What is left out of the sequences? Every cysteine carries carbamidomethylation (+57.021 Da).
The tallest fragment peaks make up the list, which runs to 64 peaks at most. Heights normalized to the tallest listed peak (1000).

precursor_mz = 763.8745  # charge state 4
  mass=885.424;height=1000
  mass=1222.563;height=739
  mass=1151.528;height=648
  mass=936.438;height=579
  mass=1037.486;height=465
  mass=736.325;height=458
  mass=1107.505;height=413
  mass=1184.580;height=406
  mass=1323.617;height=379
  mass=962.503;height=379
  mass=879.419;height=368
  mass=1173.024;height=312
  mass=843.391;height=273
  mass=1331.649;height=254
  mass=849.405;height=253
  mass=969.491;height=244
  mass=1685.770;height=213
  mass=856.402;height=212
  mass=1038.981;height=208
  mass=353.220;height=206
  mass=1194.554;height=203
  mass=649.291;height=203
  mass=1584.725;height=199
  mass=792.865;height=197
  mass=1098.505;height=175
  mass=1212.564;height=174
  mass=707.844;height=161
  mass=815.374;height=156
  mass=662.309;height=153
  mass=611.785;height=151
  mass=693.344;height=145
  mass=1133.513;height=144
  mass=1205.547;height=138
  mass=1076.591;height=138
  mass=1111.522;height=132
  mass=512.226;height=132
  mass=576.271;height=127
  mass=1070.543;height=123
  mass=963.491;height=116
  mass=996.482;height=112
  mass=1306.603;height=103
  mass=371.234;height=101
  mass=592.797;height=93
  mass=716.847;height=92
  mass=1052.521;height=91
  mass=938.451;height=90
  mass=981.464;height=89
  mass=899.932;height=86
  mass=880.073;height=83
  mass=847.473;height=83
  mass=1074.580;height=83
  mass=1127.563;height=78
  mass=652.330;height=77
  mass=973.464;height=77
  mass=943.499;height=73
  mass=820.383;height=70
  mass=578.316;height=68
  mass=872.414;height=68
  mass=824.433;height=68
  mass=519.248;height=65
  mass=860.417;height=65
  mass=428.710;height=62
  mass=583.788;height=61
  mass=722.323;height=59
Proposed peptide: ELGVPIVMHDYLTGGFTANTSLSHYCR[Methyl], 0.85
Mods: methylation on R27
Formula: C135H206N36O41S2
Explained intensity: 64%
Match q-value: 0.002
Protein match: Ribulose bisphosphate carboxylase large chain (rbcL, O03042)
Position in protein: 259-285
Neutral mass: 3051.469 Da
Matched peaks:
  mass=885.424;height=1000 y23 3+
  mass=1222.563;height=739 y10
  mass=1151.528;height=648 y9
  mass=936.438;height=579 y7
  mass=1037.486;height=465 y8
  mass=736.325;height=458 y5
  mass=1107.505;height=413 y19 2+
  mass=1184.580;height=406 unknown
  mass=1323.617;height=379 y11
  mass=962.503;height=379 unknown
  mass=879.419;height=368 unknown
  mass=1173.024;height=312 y20 2+
  mass=843.391;height=273 y15 2+
  mass=1331.649;height=254 unknown
  mass=849.405;height=253 y6
  mass=969.491;height=244 unknown
  mass=1685.770;height=213 y15
  mass=856.402;height=212 unknown
  mass=1038.981;height=208 y18 2+
  mass=353.220;height=206 unknown
  mass=1194.554;height=203 unknown
  mass=649.291;height=203 y4
  mass=1584.725;height=199 y14
  mass=792.865;height=197 y14 2+
  mass=1098.505;height=175 y19-H2O 2+
  mass=1212.564;height=174 unknown
  mass=707.844;height=161 unknown
  mass=815.374;height=156 y21 3+
  mass=662.309;height=153 y11 2+
  mass=611.785;height=151 y10 2+
  mass=693.344;height=145 PIVMHD internal
  mass=1133.513;height=144 y9-H2O
  mass=1205.547;height=138 y10-NH3
  mass=1076.591;height=138 unknown
  mass=1111.522;height=132 unknown
  mass=512.226;height=132 y3
  mass=576.271;height=127 y9 2+
  mass=1070.543;height=123 unknown
  mass=963.491;height=116 unknown
  mass=996.482;height=112 unknown
  mass=1306.603;height=103 y11-NH3
  mass=371.234;height=101 unknown
  mass=592.797;height=93 unknown
  mass=716.847;height=92 unknown
  mass=1052.521;height=91 unknown
  mass=938.451;height=90 unknown
  mass=981.464;height=89 y17 2+
  mass=899.932;height=86 y16 2+
  mass=880.073;height=83 unknown
  mass=847.473;height=83 unknown
  mass=1074.580;height=83 unknown
  mass=1127.563;height=78 unknown
  mass=652.330;height=77 unknown
  mass=973.464;height=77 unknown
  mass=943.499;height=73 unknown
  mass=820.383;height=70 unknown
  mass=578.316;height=68 PIVMH internal
  mass=872.414;height=68 unknown
  mass=824.433;height=68 unknown
  mass=519.248;height=65 y8 2+
  mass=860.417;height=65 unknown
  mass=428.710;height=62 unknown
  mass=583.788;height=61 unknown
  mass=722.323;height=59 unknown

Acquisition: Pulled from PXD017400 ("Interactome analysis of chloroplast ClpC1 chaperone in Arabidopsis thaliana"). The sample analysed here came from Arabidopsis thaliana. Conditions of this sample: material: rosette leaf, StrepTactin affinity eluate. The digesting enzyme was trypsin. The instrument in this experiment was Q Exactive.